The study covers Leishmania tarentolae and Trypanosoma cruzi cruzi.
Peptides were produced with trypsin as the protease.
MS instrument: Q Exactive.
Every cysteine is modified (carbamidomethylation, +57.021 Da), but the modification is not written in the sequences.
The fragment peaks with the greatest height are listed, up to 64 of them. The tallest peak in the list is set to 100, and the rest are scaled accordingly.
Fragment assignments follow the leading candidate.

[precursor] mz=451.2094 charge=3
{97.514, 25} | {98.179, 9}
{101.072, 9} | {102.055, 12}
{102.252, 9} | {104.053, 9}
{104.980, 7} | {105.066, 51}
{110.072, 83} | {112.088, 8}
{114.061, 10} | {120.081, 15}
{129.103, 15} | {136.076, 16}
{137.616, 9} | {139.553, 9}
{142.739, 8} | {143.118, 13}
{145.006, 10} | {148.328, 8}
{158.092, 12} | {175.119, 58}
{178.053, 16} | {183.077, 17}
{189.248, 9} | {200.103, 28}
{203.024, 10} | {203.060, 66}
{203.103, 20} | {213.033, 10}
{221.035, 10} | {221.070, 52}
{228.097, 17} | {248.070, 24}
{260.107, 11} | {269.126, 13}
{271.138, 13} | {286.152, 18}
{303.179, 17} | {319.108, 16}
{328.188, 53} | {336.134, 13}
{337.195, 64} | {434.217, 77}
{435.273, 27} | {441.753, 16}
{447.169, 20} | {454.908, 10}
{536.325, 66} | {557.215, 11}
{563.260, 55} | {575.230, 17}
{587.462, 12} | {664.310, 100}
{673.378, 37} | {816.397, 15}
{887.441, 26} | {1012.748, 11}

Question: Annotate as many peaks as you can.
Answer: y(1) at 175.119, y(2) at 303.179, y(3) at 434.217, y(4) at 563.260, y(5) at 664.310, b(2) at 248.070, b(3) at 319.108, b(4) at 447.169, b(6) at 575.230, y(1)-NH3 at 158.092, y(2)-NH3 at 286.152, y(7)-H2O at 816.397, y(8)-H2O at 887.441, b(6)-H2O at 557.215, int(AQA) at 271.138, imm(Q) at 101.072, imm(E) at 102.055, imm(M) at 104.053, imm(R-NH3) at 112.088

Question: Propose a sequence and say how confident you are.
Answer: SCAQAGLTEMQR [near certain, 99%]

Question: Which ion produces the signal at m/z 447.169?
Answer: It is b(4) at m/z 447.169: the first 4 residues (SCAQ), charge 1+.

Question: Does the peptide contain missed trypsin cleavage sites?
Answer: No missed cleavages.

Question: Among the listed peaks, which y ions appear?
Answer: y1, y2, y3, y4 and y5.

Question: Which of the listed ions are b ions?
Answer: b2, b3, b4 and b6.